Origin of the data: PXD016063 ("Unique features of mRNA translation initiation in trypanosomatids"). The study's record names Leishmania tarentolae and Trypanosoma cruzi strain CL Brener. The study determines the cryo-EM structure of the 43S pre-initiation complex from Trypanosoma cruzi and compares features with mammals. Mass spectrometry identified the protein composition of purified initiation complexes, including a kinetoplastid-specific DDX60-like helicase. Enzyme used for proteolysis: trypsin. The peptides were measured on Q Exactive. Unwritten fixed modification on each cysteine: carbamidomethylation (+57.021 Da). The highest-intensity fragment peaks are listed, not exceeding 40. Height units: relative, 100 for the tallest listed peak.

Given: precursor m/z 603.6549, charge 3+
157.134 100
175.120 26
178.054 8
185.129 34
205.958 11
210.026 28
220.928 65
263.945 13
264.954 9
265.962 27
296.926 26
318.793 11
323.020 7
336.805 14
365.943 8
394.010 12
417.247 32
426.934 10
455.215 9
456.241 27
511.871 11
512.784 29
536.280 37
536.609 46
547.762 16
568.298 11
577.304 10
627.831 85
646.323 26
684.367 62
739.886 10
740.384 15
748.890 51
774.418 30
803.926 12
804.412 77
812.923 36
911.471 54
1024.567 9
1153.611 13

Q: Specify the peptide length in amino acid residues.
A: 15 amino acid residues.

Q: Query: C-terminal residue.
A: Residue: arginine (R).

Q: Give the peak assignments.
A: 175.12 [y1 +R] | 417.25 [y3 +IE] | 646.32 [y5 +ND] | 774.42 [y6 +K] | 911.47 [y7 +H] | 456.24 [y7++] | 1024.57 [y8 +I] | 512.78 [y8++] | 1153.61 [y9 +E] | 577.30 [y9++] | 627.83 [y10++ +T] | 684.37 [y11++ +L] | 748.89 [y12++ +E] | 812.92 [y13++ +Q] | 185.13 [b2 +AL] | 568.30 [y9-H2O++] | 739.89 [y12-H2O++] | 740.38 [y12-NH3++] | 803.93 [y13-H2O++] | 804.41 [y13-NH3++] | 157.13 [a2]

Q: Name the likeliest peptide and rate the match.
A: {"ALQELTEIHKNDIER": 0.99}